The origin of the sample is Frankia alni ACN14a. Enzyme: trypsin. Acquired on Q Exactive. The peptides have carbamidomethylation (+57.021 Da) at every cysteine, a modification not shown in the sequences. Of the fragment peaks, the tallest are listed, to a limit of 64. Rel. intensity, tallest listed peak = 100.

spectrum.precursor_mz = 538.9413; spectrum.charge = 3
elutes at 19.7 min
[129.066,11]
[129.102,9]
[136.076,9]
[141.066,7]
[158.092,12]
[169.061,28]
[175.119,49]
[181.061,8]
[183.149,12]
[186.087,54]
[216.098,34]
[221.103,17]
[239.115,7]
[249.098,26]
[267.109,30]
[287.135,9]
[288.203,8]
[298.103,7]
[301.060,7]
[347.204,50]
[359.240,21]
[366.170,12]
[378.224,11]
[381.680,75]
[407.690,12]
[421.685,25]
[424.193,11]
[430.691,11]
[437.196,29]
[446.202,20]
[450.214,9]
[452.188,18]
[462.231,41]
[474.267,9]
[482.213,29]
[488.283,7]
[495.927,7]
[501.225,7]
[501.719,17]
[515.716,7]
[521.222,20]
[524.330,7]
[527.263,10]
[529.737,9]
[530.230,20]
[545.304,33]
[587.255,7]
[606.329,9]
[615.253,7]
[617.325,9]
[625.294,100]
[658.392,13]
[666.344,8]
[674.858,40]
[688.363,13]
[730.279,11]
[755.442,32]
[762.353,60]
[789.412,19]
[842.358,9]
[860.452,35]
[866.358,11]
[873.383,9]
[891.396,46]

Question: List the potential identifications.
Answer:
  EHHRDGQPLADALR: firm

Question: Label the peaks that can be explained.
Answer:
m/z 175.12: y1
m/z 674.86: y12++
m/z 545.30: y5
m/z 755.44: y7
m/z 267.11: b2
m/z 249.10: b2-H2O
m/z 421.69: b7-H2O++
m/z 359.24: y3
m/z 658.39: y6
m/z 158.09: y1-NH3
m/z 430.69: b7++
m/z 378.22: y7++
m/z 474.27: y4
m/z 842.36: b7-H2O
m/z 606.33: y11++
m/z 666.34: y12-NH3++
m/z 288.20: y2
m/z 495.93: y13+++
m/z 239.12: a2
Probable co-eluting peptide: SQATAEAELR (2+, m/z 538.27): b2 216.10, b3 287.14, y4 488.28, y5 617.33, y6 688.36, y7 789.41, y8 860.45